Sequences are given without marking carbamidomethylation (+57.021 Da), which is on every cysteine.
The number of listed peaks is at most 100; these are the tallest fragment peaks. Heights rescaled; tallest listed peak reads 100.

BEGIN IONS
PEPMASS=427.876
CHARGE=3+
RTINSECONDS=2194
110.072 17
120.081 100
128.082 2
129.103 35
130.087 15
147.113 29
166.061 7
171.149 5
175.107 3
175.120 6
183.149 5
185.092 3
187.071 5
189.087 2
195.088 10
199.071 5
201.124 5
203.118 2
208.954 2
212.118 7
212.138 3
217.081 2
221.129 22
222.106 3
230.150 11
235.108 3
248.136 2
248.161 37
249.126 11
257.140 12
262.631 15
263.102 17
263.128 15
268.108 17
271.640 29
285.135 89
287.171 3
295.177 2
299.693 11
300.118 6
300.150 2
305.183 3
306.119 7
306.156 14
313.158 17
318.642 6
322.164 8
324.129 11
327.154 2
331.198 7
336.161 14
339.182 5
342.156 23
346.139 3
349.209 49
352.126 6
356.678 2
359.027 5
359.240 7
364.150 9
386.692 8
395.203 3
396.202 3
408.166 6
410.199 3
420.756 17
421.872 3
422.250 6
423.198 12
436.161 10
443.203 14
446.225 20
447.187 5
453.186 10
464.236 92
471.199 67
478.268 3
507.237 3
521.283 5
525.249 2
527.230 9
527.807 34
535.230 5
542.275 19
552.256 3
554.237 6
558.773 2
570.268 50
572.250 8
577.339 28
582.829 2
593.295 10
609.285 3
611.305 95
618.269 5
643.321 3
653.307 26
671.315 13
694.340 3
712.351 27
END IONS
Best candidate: FHGEVTFDTTK
Conf.: 99%
PTMs: none; Formula: C58H84N14O19; Intensity explained: 73%; Bonds covered: 9 of 10; Protein: GDP-L-fucose synthase (GFUS, Q13630); Residues: 265-275; Taxon: Homo sapiens; Measured neutral mass: 1280.606 Da; Order not fixed by the main ion series: F1-H2
Peaks accounted for: 147.113 y1 +K | 248.161 y2 +T | 349.209 y3 +T | 175.107 y3++ | 464.236 y4 +D | 611.305 y5 +F | 306.156 y5++ | 712.351 y6 +T | 356.678 y6++ | 285.135 b2 +FH | 342.156 b3 +G | 471.199 b4 +E | 570.268 b5 +V | 671.315 b6 +T | 336.161 b6++ | 129.103 y1-H2O | 130.087 y1-NH3 | 230.150 y2-H2O | 331.198 y3-H2O | 446.225 y4-H2O | 593.295 y5-H2O | 694.340 y6-H2O | 558.773 y10-H2O++ | 453.186 b4-H2O | 552.256 b5-H2O | 653.307 b6-H2O | 327.154 b6-H2O++ | 257.140 a2 | 443.203 a4 | 542.275 a5 | 643.321 a6 | 421.872 parent-H2O+++ | 187.071 internal-GE | 189.087 internal-DT-CO | 195.088 internal-HG | 199.071 internal-DT-H2O | 201.124 internal-VT | 217.081 internal-DT | 221.129 internal-TF-CO | 235.108 internal-FD-CO | 249.126 internal-TF | 263.102 internal-FD | 306.119 internal-HGE-H2O | 324.129 internal-HGE | 346.139 internal-TFD-H2O | 364.150 internal-TFD | 423.198 internal-HGEV | 110.072 imm(H) | 120.081 imm(F)

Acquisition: Sample from Homo sapiens. Precursors were fragmented using HCD.